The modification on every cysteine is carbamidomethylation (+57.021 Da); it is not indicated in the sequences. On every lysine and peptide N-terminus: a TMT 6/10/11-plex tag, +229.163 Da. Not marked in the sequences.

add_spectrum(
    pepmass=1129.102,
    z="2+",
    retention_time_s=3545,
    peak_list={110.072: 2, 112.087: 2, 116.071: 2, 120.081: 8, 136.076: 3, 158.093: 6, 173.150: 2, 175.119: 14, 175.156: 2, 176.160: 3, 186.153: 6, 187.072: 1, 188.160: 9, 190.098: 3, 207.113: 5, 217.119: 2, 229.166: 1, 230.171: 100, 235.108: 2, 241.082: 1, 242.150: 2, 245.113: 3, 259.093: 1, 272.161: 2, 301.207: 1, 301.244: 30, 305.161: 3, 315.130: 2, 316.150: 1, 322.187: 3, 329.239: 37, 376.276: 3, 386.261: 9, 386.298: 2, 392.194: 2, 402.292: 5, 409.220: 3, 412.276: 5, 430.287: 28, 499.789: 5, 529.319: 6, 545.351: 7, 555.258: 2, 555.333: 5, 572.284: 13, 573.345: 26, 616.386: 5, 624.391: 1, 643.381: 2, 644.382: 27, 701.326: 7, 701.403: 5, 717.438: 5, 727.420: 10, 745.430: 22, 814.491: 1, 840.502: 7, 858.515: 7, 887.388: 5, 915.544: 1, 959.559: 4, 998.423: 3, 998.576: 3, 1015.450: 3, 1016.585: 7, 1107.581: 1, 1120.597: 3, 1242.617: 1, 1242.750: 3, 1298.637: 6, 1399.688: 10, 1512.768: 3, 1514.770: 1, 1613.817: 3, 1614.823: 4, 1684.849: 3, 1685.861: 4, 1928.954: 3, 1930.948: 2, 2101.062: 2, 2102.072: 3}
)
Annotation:
112.087,immonium R-NH3
120.081,immonium F
136.076,immonium Y
158.093,y1-NH3+
175.119,y1+
187.072,internal GE
207.113,internal SF-CO
217.119,internal TE[Methyl]-CO
230.171,tag ion
235.108,internal SF
241.082,internal EE-H2O
242.150,internal IQ
245.113,internal TE[Methyl]
259.093,internal EE
272.161,internal ITG
301.244,a1+
305.161,y2-NH3+
315.130,internal QGE
316.150,internal TE[Methyl]A
322.187,y2+
329.239,b1+
392.194,y3-NH3+
402.292,a2+
409.220,y3+
412.276,b2-H2O+
430.287,b2+
545.351,a3+
555.258,y4-NH3+
555.333,b3-H2O+
572.284,y4+
573.345,b3+
616.386,a4+
644.382,b4+
701.326,y5+
717.438,a5+
727.420,b5-H2O+
745.430,b5+
840.502,b6-H2O+
858.515,b6+
887.388,y7+
959.559,b7+
998.423,y8-NH3+
998.576,b8-H2O+
1015.450,y8+
1016.585,b8+
1120.597,precursor-NH3++
1242.750,b10+
1298.637,y11+
1399.688,y12+
1512.768,y13+
1613.817,y14+
1614.823,y14+ iso1
1684.849,y15+
1685.861,y15+ iso1
1928.954,y17+
Suggested sequence: VTE[Methyl]ATITGLIQGEEYSFR, good
Formula: C98[13C]4H162N23[15N]O33 | Theoretical neutral mass: 2256.1841 Da | Share of listed intensity explained: 87% | Bonds covered: 15 of 17 | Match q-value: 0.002 | Protein's organism: Mus musculus | Order not fixed by the main ion series: G12-E13

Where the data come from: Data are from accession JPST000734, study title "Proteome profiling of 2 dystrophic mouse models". Species sampled: Mus musculus. The sample: strain: C57BL/6 background; material: tibialis anterior muscle; health: mixed: healthy and Duchenne muscular dystrophy models; time: 16 weeks of age; multiplexed genotypes: wild type, mdx, mdx52 (3 mice each); fraction: IEF fraction 57. The protease used was trypsin. Acquisition details: instrument Q Exactive, fragmentation HCD.